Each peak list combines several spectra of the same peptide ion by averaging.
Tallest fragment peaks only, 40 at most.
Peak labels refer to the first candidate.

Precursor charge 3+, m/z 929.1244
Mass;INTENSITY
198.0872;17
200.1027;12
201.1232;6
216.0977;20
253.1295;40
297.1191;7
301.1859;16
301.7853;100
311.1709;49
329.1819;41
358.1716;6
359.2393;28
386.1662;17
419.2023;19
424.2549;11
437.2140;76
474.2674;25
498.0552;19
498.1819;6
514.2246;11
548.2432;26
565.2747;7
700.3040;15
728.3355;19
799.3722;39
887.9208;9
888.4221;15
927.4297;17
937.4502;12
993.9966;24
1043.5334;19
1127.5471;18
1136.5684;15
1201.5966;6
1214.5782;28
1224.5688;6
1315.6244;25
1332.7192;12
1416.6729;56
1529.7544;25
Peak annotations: {"y3": 359.2393, "y4": 474.2674, "y10": 1224.5688, "y15^2": 887.9208, "y16^2": 937.4502, "y17^2": 993.9966, "y18^2": 1043.5334, "y19^2": 1136.5684, "b3": 200.1027, "b5": 386.1662, "b6": 514.2246, "b7": 700.3040, "b8": 799.3722, "b4-H2O": 297.1191, "a5": 358.1716, "y15^2 iso1": 888.4221}
What it could be:
- AAGDAQWVLVHDAARPC[+57.0215]LHQDDLAR (confidence 90%)
Formula: C119H185N39O37S; Backbone bonds with an ion: 10 of 24; Protein match: 2-C-methyl-D-erythritol 4-phosphate cytidylyltransferase (ispD, Q46893); Protein positions: 95-119; Stretches of unproven order: A1-G3, D4-A5, H11-R15, P16-D21, L23-R25

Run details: The sample was obtained from Escherichia coli. Fragmentation technique: HCD.